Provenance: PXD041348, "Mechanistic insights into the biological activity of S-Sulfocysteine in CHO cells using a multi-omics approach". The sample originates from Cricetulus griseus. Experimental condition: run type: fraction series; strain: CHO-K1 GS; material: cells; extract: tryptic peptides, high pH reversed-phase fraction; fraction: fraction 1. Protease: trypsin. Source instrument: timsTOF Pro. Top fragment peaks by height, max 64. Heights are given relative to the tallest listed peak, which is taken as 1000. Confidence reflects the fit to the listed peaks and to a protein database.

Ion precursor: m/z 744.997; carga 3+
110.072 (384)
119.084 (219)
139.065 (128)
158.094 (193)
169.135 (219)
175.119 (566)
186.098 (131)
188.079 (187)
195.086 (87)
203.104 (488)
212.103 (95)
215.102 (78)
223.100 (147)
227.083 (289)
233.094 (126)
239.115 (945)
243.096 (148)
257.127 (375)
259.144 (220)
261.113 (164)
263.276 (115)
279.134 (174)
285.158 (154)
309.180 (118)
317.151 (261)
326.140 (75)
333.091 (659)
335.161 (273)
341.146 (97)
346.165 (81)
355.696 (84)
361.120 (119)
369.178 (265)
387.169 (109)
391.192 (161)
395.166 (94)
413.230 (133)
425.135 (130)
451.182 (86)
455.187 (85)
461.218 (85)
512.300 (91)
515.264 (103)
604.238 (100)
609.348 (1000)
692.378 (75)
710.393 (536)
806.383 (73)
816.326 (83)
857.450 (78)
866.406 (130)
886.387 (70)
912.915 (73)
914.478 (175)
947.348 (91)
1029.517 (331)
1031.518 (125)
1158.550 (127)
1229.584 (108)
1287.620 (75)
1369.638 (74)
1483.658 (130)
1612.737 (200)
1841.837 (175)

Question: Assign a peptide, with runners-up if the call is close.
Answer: [+42.0106]-AEMETQNTGAEDGFTPVTHR (99%)

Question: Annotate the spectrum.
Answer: 110.07 H immonium, 158.09 y1-17, 175.12 y1, 215.10 a2, 243.10 b2, 355.70 y6^2+, 413.23 y3, 512.30 y4, 515.26 y9^2+, 604.24 b5, 609.35 y5, 692.38 y6-18, 710.39 y6, 806.38 y15-18^2+, 857.45 y7, 914.48 y8, 1029.52 y9, 1158.55 y10, 1229.58 y11, 1369.64 y13-18, 1612.74 y15-17, 1841.84 y17-18

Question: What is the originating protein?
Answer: RNA-binding protein PNO1 (Pno1, A0A8C2QEG5), residues 2 to 21.